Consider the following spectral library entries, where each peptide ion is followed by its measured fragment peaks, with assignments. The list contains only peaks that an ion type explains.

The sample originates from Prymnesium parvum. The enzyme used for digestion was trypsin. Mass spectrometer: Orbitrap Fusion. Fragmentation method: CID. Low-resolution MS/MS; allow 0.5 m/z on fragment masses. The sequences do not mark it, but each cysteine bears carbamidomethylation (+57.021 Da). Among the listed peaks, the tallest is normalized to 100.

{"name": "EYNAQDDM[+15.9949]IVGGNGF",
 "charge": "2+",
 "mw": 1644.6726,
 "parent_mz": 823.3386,
 "mz_values": [433.16, 451.21, 550.16, 606.28, 663.38, 721.19, 810.38, 814.39, 925.38, 1023.54, 1040.47, 1079.38, 1096.50, 1168.55, 1177.45, 1195.48, 1239.56],
 "intensity_values": [28, 39, 25, 24, 13, 14, 9, 53, 7, 8, 21, 15, 29, 9, 10, 100, 9],
 "ann": ["y5-H2O", "y5", "y6", "b5", "y7", "b6", "y8", "parent-H2O++", "y9", "y10-NH3", "y10", "b9-NH3", "b9", "y11", "b10-H2O", "b10", "y12"]}
Match probability: 99%

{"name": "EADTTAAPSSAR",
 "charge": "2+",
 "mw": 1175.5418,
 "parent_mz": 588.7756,
 "mz_values": [175.11, 201.18, 246.20, 417.20, 500.25, 517.33, 518.25, 524.42, 579.56, 642.28, 659.25, 760.48],
 "intensity_values": [8, 11, 9, 9, 15, 100, 17, 11, 96, 42, 55, 24],
 "ann": ["y1", "b2", "y2", "b4", "b5-H2O or y5-NH3", "y5", "b5", "y11++", "parent-H2O++", "b7-H2O", "y7", "y8"]}
Match probability: 99%

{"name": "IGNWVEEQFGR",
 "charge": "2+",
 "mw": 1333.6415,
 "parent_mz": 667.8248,
 "mz_values": [232.18, 285.19, 379.23, 443.29, 454.23, 471.21, 472.20, 507.30, 542.23, 553.24, 570.31, 571.27, 636.30, 637.44, 658.83, 682.41, 765.38, 766.35, 864.47, 865.45, 1050.59, 1051.59, 1221.59],
 "intensity_values": [9, 12, 27, 21, 10, 20, 6, 23, 7, 24, 29, 11, 49, 8, 34, 9, 100, 28, 70, 21, 16, 9, 6],
 "ann": ["y2", "b3", "y3", "a4", "b4-NH3", "b4", "b4 iso1", "y4", "a5", "b5-NH3", "b5", "b5 iso1", "y5", "y5 iso1", "parent-H2O++", "b6-NH3", "y6", "y6 iso1", "y7", "y7 iso1", "y8", "y8 iso1", "y10"]}
Match probability: 99%